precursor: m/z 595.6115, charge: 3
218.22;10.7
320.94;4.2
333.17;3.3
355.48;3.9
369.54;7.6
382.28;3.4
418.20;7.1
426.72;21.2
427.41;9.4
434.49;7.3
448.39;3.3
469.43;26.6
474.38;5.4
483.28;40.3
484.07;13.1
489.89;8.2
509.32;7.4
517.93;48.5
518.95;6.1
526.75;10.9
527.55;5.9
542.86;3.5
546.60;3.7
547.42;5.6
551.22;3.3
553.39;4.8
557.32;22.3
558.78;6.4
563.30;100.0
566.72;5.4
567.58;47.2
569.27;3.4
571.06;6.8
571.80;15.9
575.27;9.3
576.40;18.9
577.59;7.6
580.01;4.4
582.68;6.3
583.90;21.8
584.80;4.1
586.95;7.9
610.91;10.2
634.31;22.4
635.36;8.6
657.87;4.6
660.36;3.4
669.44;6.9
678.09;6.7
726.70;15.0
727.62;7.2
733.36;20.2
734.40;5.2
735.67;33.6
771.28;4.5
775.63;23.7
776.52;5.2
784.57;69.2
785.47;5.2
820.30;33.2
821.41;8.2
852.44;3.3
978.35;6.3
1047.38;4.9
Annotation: y2 +AK 218.22 | y3 +D 333.17 | y4 +D 448.39 | y6 +SV 634.31 | y7 +V 733.36 | y10 +NLS 1047.38 | b6 852.44 | b6++ 426.72 | b7++ +L 483.28 | b8++ +S 526.75 | b9++ +V 576.40 | b11++ +SV 669.44 | b12++ +D 726.70 | b13++ +D 784.57 | b3-H3PO4 382.28 | b5-H3PO4++ 320.94 | b7-H3PO4++ 434.49 | b8-H2O++ 517.93 | b10-H3PO4++ 571.06 | b10-H2O++ 610.91 | b12-H3PO4++ 678.09 | b13-H3PO4++ 735.67 | b13-H2O++ 775.63 | y8 or b14++ 820.30 | precursor-H3PO4+++ 563.30 | y6 iso1 635.36 | y7 iso1 734.40
Interpretation: RRS[Phospho]EENLSVSVDDAK
Reliability: confident, 99%
Mods: phosphorylation on S3
Molecular formula: C68H118N23O31P
Monoisotopic mass: 1783.8102 Da
Error: +1.4 ppm
Intensity explained: 62%
Backbone bonds with an ion: 8 of 14
Observed mass: 1783.813 Da
Order taken from the database: R1-E5, S10-V11, A14-K15

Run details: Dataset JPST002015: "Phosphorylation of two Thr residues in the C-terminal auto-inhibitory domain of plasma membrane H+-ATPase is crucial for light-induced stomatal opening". The material is from Arabidopsis thaliana. Conditions of this sample: material: guard cell protoplasts; extract: phosphopeptides (HAMMOC enrichment). Proteins were proteolysed with trypsin. Spectrometer: LTQ Orbitrap. Fragment tolerance: 0.5 m/z.